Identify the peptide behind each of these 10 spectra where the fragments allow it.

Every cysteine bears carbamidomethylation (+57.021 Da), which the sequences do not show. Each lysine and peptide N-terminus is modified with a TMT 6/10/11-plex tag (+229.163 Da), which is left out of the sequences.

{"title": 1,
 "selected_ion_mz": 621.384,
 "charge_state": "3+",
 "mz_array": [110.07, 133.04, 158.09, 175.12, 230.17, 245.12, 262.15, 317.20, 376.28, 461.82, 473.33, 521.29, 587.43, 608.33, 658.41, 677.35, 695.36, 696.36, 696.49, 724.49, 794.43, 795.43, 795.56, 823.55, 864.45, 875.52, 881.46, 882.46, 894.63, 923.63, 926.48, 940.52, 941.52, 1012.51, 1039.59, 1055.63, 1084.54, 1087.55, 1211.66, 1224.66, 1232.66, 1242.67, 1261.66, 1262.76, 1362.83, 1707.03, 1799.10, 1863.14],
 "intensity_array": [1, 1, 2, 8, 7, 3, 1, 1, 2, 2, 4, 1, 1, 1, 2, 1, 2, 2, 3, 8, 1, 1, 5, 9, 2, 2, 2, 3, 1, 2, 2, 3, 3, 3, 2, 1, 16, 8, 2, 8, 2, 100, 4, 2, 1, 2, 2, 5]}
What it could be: {"KHPVIPQGTASLR": 0.45, "KHVPIPQGTASLR": 0.10}
Two adjacent residues could be the other way round.
Fragment assignments, assuming the first: [(110.07, "immonium H"), (158.09, "y1-NH3"), (175.12, "y1"), (230.17, "cleaved tag"), (587.43, "b1"), (658.41, "b8^2+"), (696.49, "a2"), (724.49, "b2")]

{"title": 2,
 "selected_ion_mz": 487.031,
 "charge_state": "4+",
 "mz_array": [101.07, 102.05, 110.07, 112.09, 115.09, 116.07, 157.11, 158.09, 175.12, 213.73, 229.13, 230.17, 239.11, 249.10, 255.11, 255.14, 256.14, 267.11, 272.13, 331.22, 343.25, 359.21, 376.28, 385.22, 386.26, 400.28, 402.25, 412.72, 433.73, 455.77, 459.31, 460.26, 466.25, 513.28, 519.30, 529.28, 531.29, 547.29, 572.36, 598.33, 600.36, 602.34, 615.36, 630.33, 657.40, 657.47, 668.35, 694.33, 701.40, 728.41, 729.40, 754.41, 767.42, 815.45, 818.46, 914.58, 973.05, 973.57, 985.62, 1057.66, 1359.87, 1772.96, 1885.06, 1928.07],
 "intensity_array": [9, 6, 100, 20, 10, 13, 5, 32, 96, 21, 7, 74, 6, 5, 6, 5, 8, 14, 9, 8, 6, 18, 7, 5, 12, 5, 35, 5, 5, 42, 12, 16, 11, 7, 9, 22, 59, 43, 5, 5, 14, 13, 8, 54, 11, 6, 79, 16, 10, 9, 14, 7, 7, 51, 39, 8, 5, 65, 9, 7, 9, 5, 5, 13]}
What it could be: no confident match

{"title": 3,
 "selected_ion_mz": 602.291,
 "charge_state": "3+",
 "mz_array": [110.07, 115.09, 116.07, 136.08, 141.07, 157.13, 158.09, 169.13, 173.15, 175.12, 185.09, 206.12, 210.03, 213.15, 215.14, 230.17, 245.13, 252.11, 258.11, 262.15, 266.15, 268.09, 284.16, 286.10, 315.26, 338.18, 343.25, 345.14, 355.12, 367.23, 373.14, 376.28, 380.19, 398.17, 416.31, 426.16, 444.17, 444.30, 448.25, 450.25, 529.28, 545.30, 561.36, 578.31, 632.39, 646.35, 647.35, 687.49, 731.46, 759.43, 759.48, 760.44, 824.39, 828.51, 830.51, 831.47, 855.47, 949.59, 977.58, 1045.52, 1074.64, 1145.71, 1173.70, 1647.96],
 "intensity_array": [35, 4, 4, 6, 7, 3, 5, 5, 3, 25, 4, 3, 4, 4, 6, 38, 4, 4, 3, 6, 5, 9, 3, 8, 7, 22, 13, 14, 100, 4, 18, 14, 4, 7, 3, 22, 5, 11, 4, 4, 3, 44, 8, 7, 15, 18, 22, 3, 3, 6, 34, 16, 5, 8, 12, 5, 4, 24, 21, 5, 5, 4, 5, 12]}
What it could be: no confident match

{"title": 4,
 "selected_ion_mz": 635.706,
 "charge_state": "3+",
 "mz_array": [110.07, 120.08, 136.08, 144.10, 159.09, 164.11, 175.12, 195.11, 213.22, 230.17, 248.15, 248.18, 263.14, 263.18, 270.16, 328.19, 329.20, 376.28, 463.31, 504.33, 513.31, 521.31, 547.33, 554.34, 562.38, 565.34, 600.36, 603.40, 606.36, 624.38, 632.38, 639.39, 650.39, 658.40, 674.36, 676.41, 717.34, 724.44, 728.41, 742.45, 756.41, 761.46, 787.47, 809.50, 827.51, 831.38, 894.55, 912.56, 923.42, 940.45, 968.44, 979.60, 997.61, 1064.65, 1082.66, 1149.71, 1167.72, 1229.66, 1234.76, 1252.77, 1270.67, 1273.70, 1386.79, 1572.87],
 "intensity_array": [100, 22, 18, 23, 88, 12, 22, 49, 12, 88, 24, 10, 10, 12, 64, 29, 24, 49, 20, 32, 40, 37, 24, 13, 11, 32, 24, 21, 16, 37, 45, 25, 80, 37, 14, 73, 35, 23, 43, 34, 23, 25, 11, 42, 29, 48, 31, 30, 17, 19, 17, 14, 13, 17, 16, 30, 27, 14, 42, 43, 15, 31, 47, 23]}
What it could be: none found

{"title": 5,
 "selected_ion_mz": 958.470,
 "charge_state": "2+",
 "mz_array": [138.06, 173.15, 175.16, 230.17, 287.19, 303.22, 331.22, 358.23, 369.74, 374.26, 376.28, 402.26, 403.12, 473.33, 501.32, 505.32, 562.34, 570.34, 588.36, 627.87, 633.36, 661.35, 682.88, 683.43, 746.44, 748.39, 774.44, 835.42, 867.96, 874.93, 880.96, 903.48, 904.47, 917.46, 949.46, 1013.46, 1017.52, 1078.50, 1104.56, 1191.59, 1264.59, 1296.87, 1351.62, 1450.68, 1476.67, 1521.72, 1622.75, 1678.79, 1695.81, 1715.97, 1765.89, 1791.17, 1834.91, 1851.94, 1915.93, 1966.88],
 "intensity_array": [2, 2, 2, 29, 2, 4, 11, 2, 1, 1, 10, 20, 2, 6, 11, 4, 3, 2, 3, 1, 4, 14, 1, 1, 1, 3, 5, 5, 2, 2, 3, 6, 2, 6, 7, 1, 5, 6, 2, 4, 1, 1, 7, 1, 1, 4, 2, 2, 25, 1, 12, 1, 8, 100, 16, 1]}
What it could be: {"TAVCIENSCM[Oxidation]EK": 0.99}
Fragment assignments: [(230.17, "cleaved tag"), (303.22, "a1"), (331.22, "b1"), (374.26, "a2"), (376.28, "y1"), (402.26, "b2"), (473.33, "a3"), (501.32, "b3"), (505.32, "y2"), (588.36, "y3-CH4SO"), (633.36, "a4"), (661.35, "b4"), (746.44, "a5"), (748.39, "y4-CH4SO"), (774.44, "b5"), (835.42, "y5-CH4SO"), (903.48, "b6"), (949.46, "prec-H2O^2+"), (1013.46, "y6"), (1017.52, "b7"), (1078.50, "y7-CH4SO"), (1104.56, "b8"), (1191.59, "y8-CH4SO"), (1264.59, "b9"), (1351.62, "y9-CH4SO"), (1450.68, "y10-CH4SO"), (1476.67, "b11-CH4SO"), (1521.72, "y11-CH4SO"), (1915.93, "prec")]

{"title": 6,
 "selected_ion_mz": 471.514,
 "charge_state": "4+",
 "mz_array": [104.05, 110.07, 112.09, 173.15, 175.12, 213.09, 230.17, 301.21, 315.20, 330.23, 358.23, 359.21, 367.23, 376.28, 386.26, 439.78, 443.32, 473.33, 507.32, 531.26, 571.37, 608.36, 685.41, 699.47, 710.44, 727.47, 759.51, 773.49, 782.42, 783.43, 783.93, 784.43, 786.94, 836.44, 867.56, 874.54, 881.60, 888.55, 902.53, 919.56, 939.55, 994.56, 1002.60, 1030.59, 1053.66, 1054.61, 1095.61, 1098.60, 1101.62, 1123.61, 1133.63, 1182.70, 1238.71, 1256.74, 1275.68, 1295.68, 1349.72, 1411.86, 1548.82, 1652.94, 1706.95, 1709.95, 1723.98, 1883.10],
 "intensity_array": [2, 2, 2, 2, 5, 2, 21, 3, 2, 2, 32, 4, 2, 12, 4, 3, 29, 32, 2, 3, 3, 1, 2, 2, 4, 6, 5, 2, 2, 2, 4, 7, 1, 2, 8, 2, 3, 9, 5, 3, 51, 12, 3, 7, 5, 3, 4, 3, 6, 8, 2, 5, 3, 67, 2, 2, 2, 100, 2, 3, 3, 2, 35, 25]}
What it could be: {"GKEEQMNTMK": 0.90}
Fragment assignments: [(104.05, "immonium M"), (230.17, "cleaved tag"), (376.28, "y1"), (507.32, "y2"), (608.36, "y3"), (773.49, "b3"), (874.54, "a4"), (902.53, "b4"), (1002.60, "a5"), (1030.59, "b5"), (1275.68, "b7")]

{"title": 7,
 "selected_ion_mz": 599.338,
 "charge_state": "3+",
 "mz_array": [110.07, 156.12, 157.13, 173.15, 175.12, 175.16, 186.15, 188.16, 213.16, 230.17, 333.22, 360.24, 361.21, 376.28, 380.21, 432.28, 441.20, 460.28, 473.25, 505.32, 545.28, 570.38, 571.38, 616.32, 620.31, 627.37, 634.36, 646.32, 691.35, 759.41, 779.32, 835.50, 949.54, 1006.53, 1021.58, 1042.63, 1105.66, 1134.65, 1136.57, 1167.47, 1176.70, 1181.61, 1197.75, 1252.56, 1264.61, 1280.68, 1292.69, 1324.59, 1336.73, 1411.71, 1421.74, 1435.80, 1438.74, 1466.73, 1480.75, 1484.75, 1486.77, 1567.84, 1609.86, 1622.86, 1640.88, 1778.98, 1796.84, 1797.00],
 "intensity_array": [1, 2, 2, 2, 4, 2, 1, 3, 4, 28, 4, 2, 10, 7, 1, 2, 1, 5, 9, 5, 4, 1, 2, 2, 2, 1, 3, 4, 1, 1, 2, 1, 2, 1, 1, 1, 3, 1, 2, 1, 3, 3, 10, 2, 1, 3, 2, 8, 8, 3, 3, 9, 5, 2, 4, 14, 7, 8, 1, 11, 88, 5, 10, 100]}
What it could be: {"MVCANKEEK": 0.90}
Fragment assignments: [(230.17, "cleaved tag"), (333.22, "a1"), (361.21, "b1"), (376.28, "y1"), (432.28, "a2"), (460.28, "b2"), (505.32, "y2"), (620.31, "b3"), (634.36, "y3"), (691.35, "b4"), (1105.66, "y5"), (1176.70, "y6"), (1336.73, "y7"), (1435.80, "y8")]

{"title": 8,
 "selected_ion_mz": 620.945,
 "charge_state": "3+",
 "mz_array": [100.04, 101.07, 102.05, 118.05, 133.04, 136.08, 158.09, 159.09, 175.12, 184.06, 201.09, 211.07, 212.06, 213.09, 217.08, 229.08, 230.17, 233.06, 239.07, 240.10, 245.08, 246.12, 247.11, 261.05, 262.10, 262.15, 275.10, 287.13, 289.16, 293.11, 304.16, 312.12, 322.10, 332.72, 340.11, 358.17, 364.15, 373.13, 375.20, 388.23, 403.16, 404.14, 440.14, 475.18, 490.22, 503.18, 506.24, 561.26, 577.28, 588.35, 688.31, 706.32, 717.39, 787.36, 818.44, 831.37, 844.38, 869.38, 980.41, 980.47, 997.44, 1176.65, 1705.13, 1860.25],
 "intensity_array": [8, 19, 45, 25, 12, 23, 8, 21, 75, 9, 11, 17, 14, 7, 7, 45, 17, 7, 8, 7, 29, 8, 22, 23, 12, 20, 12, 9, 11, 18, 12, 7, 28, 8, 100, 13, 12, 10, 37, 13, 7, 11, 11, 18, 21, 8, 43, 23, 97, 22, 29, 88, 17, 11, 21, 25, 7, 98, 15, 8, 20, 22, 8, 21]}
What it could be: {"NAADDDWGPEPSDSR": 0.90}
Fragment assignments: [(102.05, "immonium E"), (158.09, "y1-NH3"), (159.09, "immonium W"), (175.12, "y1"), (230.17, "cleaved tag"), (262.15, "y2"), (561.26, "y5"), (787.36, "y7"), (831.37, "b6"), (844.38, "y8")]

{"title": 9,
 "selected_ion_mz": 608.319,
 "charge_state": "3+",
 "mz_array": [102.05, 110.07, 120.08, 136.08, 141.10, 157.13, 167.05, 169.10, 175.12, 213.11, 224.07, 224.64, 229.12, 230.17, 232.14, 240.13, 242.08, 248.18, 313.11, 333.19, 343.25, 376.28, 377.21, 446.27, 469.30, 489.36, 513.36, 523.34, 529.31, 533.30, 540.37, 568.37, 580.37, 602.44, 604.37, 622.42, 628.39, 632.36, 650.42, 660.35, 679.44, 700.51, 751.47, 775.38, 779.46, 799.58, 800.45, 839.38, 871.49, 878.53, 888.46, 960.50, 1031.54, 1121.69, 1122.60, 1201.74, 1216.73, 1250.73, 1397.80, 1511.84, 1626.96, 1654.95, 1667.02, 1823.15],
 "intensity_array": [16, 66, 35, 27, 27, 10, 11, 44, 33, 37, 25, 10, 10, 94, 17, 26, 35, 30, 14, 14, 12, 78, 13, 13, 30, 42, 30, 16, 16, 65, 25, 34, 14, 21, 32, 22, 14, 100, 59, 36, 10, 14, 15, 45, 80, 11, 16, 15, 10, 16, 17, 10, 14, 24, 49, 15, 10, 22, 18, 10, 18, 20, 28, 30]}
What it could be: {"M[Oxidation]VGVPAALDM[Oxidation]MLTGR": 0.55, "M[Oxidation]VGVPAALDMM[Oxidation]LTGR": 0.45}
The peaks do not settle the modification site.
Fragment assignments, assuming the first: [(175.12, "y1"), (230.17, "cleaved tag"), (232.14, "y2"), (333.19, "y3"), (377.21, "b1"), (446.27, "y4"), (469.30, "b3-CH4SO"), (533.30, "b3"), (568.37, "b4-CH4SO"), (604.37, "a4"), (632.36, "b4"), (660.35, "y6-CH4SO"), (775.38, "y7-CH4SO"), (800.45, "b6"), (839.38, "y7"), (871.49, "b7"), (888.46, "y8-CH4SO")]

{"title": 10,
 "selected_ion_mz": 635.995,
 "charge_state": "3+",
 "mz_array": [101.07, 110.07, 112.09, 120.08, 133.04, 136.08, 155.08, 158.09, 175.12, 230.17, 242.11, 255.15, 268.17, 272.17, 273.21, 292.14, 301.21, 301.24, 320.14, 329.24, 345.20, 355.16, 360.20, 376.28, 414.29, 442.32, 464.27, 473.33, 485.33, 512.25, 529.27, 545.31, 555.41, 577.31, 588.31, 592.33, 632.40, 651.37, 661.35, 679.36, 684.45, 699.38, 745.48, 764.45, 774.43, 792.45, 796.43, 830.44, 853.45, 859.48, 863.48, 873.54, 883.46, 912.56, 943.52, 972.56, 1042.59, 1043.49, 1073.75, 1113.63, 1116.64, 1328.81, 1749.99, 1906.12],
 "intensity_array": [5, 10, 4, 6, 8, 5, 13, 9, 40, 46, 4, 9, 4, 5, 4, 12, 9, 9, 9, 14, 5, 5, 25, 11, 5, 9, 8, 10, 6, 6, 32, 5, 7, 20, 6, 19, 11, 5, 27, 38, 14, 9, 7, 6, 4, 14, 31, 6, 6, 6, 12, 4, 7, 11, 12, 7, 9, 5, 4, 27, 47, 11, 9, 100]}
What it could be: {"SFQSLACSPGLPAADR": 0.99}
Fragment assignments: [(101.07, "immonium Q"), (112.09, "immonium R-NH3"), (120.08, "immonium F"), (133.04, "immonium C(cam)"), (158.09, "y1-NH3"), (175.12, "y1"), (230.17, "cleaved tag"), (242.11, "int SPG"), (268.17, "int PGL"), (355.16, "int PAAD"), (464.27, "b2"), (512.25, "y5-NH3"), (529.27, "y5"), (592.33, "b3"), (651.37, "a4"), (661.35, "b4-H2O"), (679.36, "b4"), (699.38, "y7"), (764.45, "a5"), (774.43, "b5-H2O"), (792.45, "b5"), (796.43, "y8"), (863.48, "b6"), (883.46, "y9"), (1043.49, "y10")]

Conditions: The biological source of the sample is Homo sapiens. Digestion enzyme: trypsin. Which instrument? Q Exactive HF-X. Multiply charged fragments may be listed at their singly charged m/z, since the data were charge-deconvoluted.